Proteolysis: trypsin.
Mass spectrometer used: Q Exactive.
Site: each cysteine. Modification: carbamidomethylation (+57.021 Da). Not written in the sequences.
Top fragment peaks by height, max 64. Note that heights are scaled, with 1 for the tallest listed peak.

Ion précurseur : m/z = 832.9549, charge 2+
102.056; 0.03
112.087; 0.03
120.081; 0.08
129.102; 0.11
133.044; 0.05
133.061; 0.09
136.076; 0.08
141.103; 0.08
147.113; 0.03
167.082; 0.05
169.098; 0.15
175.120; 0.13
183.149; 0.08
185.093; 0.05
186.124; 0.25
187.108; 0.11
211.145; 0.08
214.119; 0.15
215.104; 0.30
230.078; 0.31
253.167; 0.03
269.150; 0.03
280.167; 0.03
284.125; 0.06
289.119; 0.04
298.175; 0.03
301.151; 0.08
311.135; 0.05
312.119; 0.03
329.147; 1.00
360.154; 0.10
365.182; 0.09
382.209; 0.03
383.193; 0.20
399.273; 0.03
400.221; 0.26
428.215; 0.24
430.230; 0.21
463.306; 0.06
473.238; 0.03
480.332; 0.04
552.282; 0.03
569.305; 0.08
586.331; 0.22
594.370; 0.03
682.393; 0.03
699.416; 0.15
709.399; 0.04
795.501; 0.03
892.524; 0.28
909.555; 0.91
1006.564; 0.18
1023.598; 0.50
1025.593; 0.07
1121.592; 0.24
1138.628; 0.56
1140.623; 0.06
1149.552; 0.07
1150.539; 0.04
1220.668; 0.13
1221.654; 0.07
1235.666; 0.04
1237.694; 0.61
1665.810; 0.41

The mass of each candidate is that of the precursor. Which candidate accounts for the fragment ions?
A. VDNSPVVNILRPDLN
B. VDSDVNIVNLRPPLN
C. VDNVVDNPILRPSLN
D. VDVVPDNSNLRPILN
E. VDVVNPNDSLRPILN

It is C, VDNVVDNPILRPSLN.

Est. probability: 0.99
Peak annotations:
* 133.061 = y1 +N
* 430.230 = y4 +PSL
* 586.331 = y5 +R
* 699.416 = y6 +L
* 909.555 = y8 +PI
* 1023.598 = y9 +N
* 1138.628 = y10 +D
* 1237.694 = y11 +V
* 215.104 = b2 +VD
* 329.147 = b3 +N
* 428.215 = b4 +V
* 1235.666 = b11
* 569.305 = y5-NH3
* 682.393 = y6-NH3
* 892.524 = y8-NH3
* 1006.564 = y9-NH3
* 1121.592 = y10-NH3
* 1220.668 = y11-NH3
* 311.135 = b3-H2O
* 312.119 = b3-NH3
* 187.108 = a2
* 301.151 = a3
* 400.221 = a4
* 167.082 = PS-H2O internal
* 183.149 = PI-CO internal
* 185.093 = PS internal
* 186.124 = NV-CO internal
* 211.145 = PI internal
* 214.119 = NV internal
* 230.078 = DN internal
* 280.167 = PSL-H2O internal
* 298.175 = PSL internal
* 480.332 = PILR internal
* 112.087 = immonium R-NH3